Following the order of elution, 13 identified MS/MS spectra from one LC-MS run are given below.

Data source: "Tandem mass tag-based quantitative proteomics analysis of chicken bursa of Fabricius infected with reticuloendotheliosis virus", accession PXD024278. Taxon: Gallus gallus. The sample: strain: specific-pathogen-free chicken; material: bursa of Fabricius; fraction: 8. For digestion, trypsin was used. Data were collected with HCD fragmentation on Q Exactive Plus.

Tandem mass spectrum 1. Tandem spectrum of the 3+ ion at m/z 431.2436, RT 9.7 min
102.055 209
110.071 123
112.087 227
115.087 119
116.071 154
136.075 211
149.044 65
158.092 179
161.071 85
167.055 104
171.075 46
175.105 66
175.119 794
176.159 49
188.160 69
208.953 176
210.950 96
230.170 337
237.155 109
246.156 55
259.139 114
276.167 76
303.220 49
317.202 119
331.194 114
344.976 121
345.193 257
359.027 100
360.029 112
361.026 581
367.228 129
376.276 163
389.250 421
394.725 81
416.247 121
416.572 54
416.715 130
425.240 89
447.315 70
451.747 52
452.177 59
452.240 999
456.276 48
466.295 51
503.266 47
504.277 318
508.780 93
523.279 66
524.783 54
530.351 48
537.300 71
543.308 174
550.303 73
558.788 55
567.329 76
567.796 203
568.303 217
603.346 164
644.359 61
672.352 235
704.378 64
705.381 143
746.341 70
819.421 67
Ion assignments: [(452.240, "b6 2+"), (175.119, "y1"), (389.250, "y3"), (230.170, "cleaved tag"), (504.277, "y4"), (345.193, "b4 2+"), (672.352, "b4-NH3"), (112.087, "immonium R-NH3"), (102.055, "immonium E"), (158.092, "y1-NH3"), (543.308, "b3-NH3"), (603.346, "y5"), (317.202, "b1"), (259.139, "y2-NH3"), (237.155, "b2 2+"), (508.780, "b7 2+"), (425.240, "precursor-H2O 3+"), (394.725, "b5 2+"), (276.167, "y2"), (550.303, "b8-H2O 2+"), (819.421, "y7"), (456.276, "b2-NH3")]
Assignment: (tmt)-SRSEVDLTR - very high
Order not fixed by the main ion series: S3-E4

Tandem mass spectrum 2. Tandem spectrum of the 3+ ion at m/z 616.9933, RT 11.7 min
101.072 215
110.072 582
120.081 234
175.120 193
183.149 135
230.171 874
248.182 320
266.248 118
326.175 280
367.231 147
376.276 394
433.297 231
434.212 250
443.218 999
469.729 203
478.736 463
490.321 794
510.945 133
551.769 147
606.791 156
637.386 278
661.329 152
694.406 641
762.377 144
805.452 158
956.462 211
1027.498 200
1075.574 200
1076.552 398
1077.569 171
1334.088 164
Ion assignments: [(443.218, "b6 2+"), (230.171, "cleaved tag"), (490.321, "y3"), (694.406, "y5"), (110.072, "immonium H"), (478.736, "b7 2+"), (376.276, "y1"), (326.175, "b4-H2O 2+"), (637.386, "y4"), (434.212, "b6-H2O 2+"), (120.081, "immonium F"), (433.297, "y2"), (101.072, "immonium Q"), (956.462, "b7"), (469.729, "b7-H2O 2+"), (1027.498, "b8"), (805.452, "y6-NH3"), (606.791, "b10 2+"), (367.231, "b1")]
Assignment: (tmt)-HSSQTDAAQGFGGK(tmt) - very high
Order not fixed by the main ion series: S2-D6

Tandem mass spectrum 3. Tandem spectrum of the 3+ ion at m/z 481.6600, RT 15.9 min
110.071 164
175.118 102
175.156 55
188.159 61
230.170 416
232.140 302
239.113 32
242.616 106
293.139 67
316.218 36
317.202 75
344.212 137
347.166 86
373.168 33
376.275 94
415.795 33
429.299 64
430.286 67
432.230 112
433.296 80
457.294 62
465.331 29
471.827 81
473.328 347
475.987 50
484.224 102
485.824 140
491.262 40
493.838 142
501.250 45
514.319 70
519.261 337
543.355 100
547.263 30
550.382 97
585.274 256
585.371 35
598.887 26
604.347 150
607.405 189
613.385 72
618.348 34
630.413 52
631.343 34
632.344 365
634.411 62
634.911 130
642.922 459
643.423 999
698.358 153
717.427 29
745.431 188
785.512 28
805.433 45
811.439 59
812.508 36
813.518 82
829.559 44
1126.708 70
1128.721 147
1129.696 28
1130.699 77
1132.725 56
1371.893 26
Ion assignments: [(230.170, "cleaved tag"), (473.328, "y2"), (493.838, "y5 2+"), (485.824, "b5 2+"), (344.212, "b1"), (550.382, "y6 2+"), (376.275, "y1"), (613.385, "b4"), (514.319, "b3"), (429.299, "a2"), (457.294, "b2"), (475.987, "precursor-NH3 3+"), (316.218, "a1"), (415.795, "y3 2+"), (465.331, "y4 2+")]
Assignment: (tmt)-NLGVK(tmt)PK(tmt) - very high
Order not fixed by the main ion series: none
Probable co-eluting peptide: (tmt)-SDSILLTHDGR, charge 3, m/z 481.60; its peaks: y1 175.118, y2 232.140, y3 347.166, b2 432.230, y4 484.224, b3 519.261, y5 585.274, b4 632.344, y6 698.358, b5 745.431, y7 811.439

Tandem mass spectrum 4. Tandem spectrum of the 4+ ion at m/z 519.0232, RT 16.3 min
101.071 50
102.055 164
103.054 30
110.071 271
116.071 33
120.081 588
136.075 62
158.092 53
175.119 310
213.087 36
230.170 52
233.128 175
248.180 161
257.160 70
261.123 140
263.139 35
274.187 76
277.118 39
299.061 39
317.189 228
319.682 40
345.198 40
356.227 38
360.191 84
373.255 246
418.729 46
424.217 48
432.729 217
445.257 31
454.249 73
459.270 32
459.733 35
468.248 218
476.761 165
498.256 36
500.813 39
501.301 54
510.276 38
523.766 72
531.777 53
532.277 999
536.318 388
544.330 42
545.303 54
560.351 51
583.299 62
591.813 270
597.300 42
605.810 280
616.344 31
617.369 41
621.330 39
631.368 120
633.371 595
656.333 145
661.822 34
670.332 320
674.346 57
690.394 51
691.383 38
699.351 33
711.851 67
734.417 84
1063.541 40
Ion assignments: [(532.277, "b7 2+"), (633.371, "y5"), (120.081, "immonium F"), (536.318, "y4"), (670.332, "b9 2+"), (175.119, "y1"), (605.810, "b8 2+"), (110.071, "immonium H"), (373.255, "y3"), (317.189, "y5 2+"), (468.248, "b6 2+"), (432.729, "b5 2+"), (233.128, "int PY-CO"), (102.055, "immonium E"), (261.123, "int PY"), (360.191, "int PYV"), (734.417, "y6"), (274.187, "y2"), (523.766, "b7-NH3 2+"), (257.160, "y2-NH3"), (711.851, "b10-H2O 2+"), (136.075, "immonium Y"), (501.301, "b2"), (158.092, "y1-NH3"), (230.170, "cleaved tag"), (101.071, "immonium Q"), (424.217, "b5-NH3 2+"), (597.300, "b8-NH3 2+"), (345.198, "b1"), (319.682, "b3 2+"), (1063.541, "b7"), (621.330, "b3-NH3"), (277.118, "int FE"), (356.227, "y3-NH3"), (459.733, "b6-NH3 2+"), (263.139, "int YV"), (661.822, "b9-NH3 2+"), (616.344, "y5-NH3")]
Assignment: (tmt)-DRHPEAQFETPYVVR - very high
Order not fixed by the main ion series: P4-E5

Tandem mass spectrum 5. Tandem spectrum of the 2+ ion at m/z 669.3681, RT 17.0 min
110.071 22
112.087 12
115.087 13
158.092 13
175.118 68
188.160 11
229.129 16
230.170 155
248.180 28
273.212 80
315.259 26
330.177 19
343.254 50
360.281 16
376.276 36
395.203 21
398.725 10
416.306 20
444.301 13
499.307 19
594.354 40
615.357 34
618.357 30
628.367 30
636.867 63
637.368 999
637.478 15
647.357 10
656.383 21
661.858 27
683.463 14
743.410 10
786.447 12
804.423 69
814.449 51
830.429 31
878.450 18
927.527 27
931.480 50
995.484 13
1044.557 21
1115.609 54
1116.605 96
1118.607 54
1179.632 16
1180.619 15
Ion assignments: [(637.368, "precursor-CH4SO 2+"), (230.170, "cleaved tag"), (175.118, "y1"), (814.449, "b6-CH4SO"), (343.254, "b1"), (931.480, "y9-CH4SO"), (618.357, "y6"), (315.259, "a1"), (656.383, "b4-CH4SO"), (416.306, "a2"), (330.177, "y3-NH3"), (878.450, "b6"), (229.129, "y2-NH3"), (995.484, "y9"), (158.092, "y1-NH3"), (444.301, "b2"), (112.087, "immonium R-NH3"), (743.410, "b5-CH4SO")]
Assignment: (tmt)-LTM(ox)ESALTAR - high
Order not fixed by the main ion series: M3-E4, S5-A6, L7-A9

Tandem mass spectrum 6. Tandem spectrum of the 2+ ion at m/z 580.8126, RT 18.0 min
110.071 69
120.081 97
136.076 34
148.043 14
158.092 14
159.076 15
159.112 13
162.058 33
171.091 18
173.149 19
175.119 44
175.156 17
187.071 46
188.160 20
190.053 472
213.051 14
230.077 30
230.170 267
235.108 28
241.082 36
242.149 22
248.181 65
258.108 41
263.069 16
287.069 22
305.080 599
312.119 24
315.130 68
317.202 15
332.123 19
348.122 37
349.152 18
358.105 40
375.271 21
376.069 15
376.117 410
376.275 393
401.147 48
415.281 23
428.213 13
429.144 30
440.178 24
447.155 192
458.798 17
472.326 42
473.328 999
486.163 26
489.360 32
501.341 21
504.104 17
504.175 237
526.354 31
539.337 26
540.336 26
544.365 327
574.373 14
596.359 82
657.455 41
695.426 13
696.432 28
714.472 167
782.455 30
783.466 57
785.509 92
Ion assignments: [(473.328, "y2"), (305.080, "b2"), (190.053, "b1"), (376.117, "b3"), (376.275, "y1"), (544.365, "y3"), (230.170, "cleaved tag"), (504.175, "b5"), (447.155, "b4"), (714.472, "y5"), (785.509, "y6"), (315.130, "int DAAG"), (187.071, "int DA"), (657.455, "y4"), (258.108, "int DAA"), (358.105, "b3-H2O"), (348.122, "a3"), (241.082, "b2-CH4SO"), (162.058, "a1"), (526.354, "y3-H2O"), (429.144, "b4-H2O"), (486.163, "b5-H2O"), (312.119, "b3-CH4SO"), (440.178, "b5-CH4SO"), (242.149, "int AGL"), (287.069, "b2-H2O"), (159.076, "int DA-CO")]
Assignment: (ac)-M(ox)DAAGLAPK(tmt) - very high
Order not fixed by the main ion series: none

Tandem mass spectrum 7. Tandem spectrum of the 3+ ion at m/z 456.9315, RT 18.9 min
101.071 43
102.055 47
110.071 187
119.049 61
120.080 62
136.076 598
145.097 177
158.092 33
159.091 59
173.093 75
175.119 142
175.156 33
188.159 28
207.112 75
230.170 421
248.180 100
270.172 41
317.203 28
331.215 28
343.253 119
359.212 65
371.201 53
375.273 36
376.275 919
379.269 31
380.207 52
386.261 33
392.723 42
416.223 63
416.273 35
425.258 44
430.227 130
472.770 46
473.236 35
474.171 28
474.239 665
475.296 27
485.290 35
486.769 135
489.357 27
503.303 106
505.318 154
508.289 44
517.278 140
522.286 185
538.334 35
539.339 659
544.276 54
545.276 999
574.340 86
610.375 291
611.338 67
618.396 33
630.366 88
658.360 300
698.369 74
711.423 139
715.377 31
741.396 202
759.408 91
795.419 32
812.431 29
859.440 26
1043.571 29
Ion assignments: [(545.276, "b3"), (376.275, "y1"), (474.239, "b2"), (539.339, "y2"), (136.076, "immonium Y"), (230.170, "cleaved tag"), (658.360, "b4"), (610.375, "y3"), (741.396, "b5-H2O"), (145.097, "int TA-CO"), (517.278, "a3"), (711.423, "y4"), (759.408, "b5"), (630.366, "a4"), (173.093, "int TA"), (359.212, "b1"), (102.055, "immonium E"), (270.172, "y2 2+"), (812.431, "b6-H2O"), (331.215, "a1")]
Assignment: (tmt)-EDAITAYK(tmt) - very high
Order not fixed by the main ion series: none

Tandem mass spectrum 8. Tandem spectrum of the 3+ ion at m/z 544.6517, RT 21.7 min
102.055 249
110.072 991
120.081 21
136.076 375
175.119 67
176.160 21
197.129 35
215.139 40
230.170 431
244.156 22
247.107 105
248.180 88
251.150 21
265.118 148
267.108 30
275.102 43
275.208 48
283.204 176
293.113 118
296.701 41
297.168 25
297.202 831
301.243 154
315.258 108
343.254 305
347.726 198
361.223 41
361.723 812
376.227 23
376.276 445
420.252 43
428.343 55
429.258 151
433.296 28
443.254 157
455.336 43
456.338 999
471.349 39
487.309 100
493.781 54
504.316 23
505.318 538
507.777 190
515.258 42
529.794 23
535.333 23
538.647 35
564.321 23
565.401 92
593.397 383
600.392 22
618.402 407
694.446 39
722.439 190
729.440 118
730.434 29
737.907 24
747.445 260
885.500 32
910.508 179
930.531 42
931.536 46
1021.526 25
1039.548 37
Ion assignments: [(456.338, "b2"), (110.072, "immonium H"), (297.202, "b3 2+"), (361.723, "b4 2+"), (505.318, "y2"), (376.276, "y1"), (230.170, "cleaved tag"), (618.402, "y3"), (593.397, "b3"), (136.076, "immonium Y"), (343.254, "b1"), (747.445, "y4"), (102.055, "immonium E"), (507.777, "b6 2+"), (722.439, "b4"), (910.508, "y5"), (443.254, "b5 2+"), (265.118, "int EY-CO"), (729.440, "y4-H2O"), (293.113, "int EY"), (315.258, "a1"), (487.309, "y2-H2O"), (565.401, "a3"), (428.343, "a2"), (275.102, "int EY-H2O"), (694.446, "a4"), (1039.548, "y6"), (538.647, "precursor-H2O 3+"), (885.500, "b5"), (267.108, "int HE"), (564.321, "b7 2+"), (244.156, "y2-H2O 2+"), (600.392, "y3-H2O"), (251.150, "int LH")]
Assignment: (tmt)-ILHEYELEK(tmt) - very high
Order not fixed by the main ion series: none

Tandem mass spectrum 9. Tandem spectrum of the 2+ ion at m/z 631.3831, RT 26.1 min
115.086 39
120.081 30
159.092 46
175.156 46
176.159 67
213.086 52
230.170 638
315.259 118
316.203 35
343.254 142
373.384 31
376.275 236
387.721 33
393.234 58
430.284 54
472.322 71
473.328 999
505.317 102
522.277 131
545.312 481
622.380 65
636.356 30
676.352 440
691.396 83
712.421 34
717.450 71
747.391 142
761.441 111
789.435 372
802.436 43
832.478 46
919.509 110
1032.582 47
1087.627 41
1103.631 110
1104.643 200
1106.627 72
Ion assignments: [(473.328, "y2"), (230.170, "cleaved tag"), (545.312, "b3"), (676.352, "b4"), (789.435, "b5"), (376.275, "y1"), (343.254, "b1"), (315.259, "a1"), (761.441, "a5"), (919.509, "y6"), (717.450, "y4"), (622.380, "precursor-H2O 2+"), (430.284, "b2"), (832.478, "y5")]
Assignment: (tmt)-LSDMIPK(tmt) - very high
Order not fixed by the main ion series: none

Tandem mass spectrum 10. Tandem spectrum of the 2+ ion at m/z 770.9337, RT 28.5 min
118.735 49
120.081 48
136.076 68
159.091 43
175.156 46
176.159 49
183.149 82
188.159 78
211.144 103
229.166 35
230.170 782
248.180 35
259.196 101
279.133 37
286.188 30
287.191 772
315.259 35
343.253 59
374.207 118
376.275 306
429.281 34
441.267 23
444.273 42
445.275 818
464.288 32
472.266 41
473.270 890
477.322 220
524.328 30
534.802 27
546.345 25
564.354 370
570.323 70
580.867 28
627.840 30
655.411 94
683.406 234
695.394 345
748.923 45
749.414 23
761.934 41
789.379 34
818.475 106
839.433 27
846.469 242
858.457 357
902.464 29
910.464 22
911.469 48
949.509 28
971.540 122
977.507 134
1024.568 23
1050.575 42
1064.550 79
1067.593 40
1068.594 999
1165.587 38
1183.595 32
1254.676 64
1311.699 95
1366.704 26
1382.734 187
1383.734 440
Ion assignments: [(1068.594, "y7"), (473.270, "b2"), (445.275, "a2"), (230.170, "cleaved tag"), (287.191, "b1"), (564.354, "y3"), (858.457, "y5"), (695.394, "y4"), (376.275, "y1"), (846.469, "b5"), (683.406, "b4"), (477.322, "y2"), (977.507, "b6"), (971.540, "y6"), (374.207, "int PLY"), (818.475, "a5"), (211.144, "int PL"), (259.196, "a1"), (655.411, "a4"), (183.149, "int PL-CO"), (1064.550, "b7"), (570.323, "b3"), (136.076, "immonium Y"), (1254.676, "y8"), (159.091, "immonium W"), (1050.575, "y7-H2O"), (761.934, "precursor-H2O 2+"), (1165.587, "b8"), (627.840, "y8 2+"), (949.509, "a6"), (534.802, "y7 2+"), (546.345, "y3-H2O")]
Assignment: (tmt)-GWPLYMSTK(tmt) - very high
Order not fixed by the main ion series: none

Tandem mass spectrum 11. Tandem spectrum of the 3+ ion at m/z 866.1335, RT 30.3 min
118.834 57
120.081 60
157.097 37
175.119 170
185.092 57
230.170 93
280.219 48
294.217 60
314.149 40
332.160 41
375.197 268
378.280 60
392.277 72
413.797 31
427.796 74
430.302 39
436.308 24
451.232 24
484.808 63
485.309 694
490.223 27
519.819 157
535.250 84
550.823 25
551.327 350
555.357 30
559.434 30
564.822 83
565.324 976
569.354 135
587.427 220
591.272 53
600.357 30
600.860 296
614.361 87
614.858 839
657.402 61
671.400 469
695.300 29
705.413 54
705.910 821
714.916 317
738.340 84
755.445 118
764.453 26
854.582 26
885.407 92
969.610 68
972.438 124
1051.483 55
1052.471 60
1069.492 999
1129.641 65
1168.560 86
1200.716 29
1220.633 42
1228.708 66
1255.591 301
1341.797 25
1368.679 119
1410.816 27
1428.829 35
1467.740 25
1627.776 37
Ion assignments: [(1069.492, "y9"), (565.324, "b6 2+"), (614.858, "b7 2+"), (705.910, "b9-H2O 2+"), (485.309, "b5 2+"), (671.400, "b8 2+"), (714.916, "b9 2+"), (1255.591, "y11"), (375.197, "y3"), (587.427, "b1"), (175.119, "y1"), (972.438, "y8"), (1368.679, "y12"), (755.445, "b10-H2O 2+"), (230.170, "cleaved tag"), (885.407, "y7"), (1168.560, "y10"), (535.250, "y9 2+"), (738.340, "y6"), (427.796, "b4 2+"), (392.277, "b3 2+"), (969.610, "b5"), (1228.708, "b7"), (1129.641, "b6"), (294.217, "b1 2+"), (1052.471, "y9-NH3"), (120.081, "immonium F"), (185.092, "int PS"), (1051.483, "y9-H2O"), (591.272, "y5"), (332.160, "int PSF"), (314.149, "int PSF-H2O"), (157.097, "int PS-CO"), (1627.776, "y14"), (1428.829, "b9"), (559.434, "a1"), (695.300, "int PSFFTD"), (1200.716, "a7"), (1410.816, "b9-H2O"), (490.223, "y4"), (764.453, "b10 2+"), (854.582, "b4"), (1467.740, "y13"), (1341.797, "b8")]
Assignment: (tmt)-K(tmt)PVADC(cam)VISVPSFFTDAER - very high
Order not fixed by the main ion series: P2-V3, A17-E18

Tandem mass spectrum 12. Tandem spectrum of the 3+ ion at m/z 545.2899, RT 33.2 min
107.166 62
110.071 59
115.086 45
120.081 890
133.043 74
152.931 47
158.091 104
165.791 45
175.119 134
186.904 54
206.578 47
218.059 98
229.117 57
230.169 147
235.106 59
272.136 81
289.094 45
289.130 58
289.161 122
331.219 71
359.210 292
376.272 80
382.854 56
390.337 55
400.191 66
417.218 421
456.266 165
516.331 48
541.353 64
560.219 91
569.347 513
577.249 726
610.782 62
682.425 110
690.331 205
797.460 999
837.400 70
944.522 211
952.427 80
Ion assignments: [(797.460, "b5"), (120.081, "immonium F"), (577.249, "y6"), (569.347, "b3"), (417.218, "y5"), (359.210, "b1"), (944.522, "b6"), (690.331, "y7"), (456.266, "b2"), (230.169, "cleaved tag"), (175.119, "y1"), (289.161, "y3"), (682.425, "b4"), (158.091, "y1-NH3"), (218.059, "int C(cam)G"), (560.219, "y6-NH3"), (272.136, "y3-NH3"), (952.427, "y9"), (133.043, "immonium C(cam)"), (331.219, "a1"), (837.400, "y8"), (400.191, "y5-NH3"), (541.353, "a3"), (289.130, "y6 2+"), (229.117, "int LD"), (289.094, "int C(cam)GA")]
Assignment: (tmt)-EPLLDFLC(cam)GAGGR - very high
Order not fixed by the main ion series: G9-A10

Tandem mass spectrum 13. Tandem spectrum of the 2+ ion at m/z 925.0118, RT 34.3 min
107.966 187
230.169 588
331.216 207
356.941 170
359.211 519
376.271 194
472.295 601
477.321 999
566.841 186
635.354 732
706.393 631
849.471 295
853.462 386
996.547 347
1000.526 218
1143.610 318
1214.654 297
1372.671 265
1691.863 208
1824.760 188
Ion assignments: [(477.321, "y2"), (635.354, "b3"), (706.393, "b4"), (472.295, "b2"), (230.169, "cleaved tag"), (359.211, "b1"), (853.462, "b5"), (996.547, "y7"), (1143.610, "y8"), (1214.654, "y9"), (849.471, "y6"), (1372.671, "b10"), (1000.526, "b6"), (331.216, "a1"), (376.271, "y1")]
Assignment: (tmt)-ELYAFFGSLDTK(tmt) - very high
Order not fixed by the main ion series: G7-D10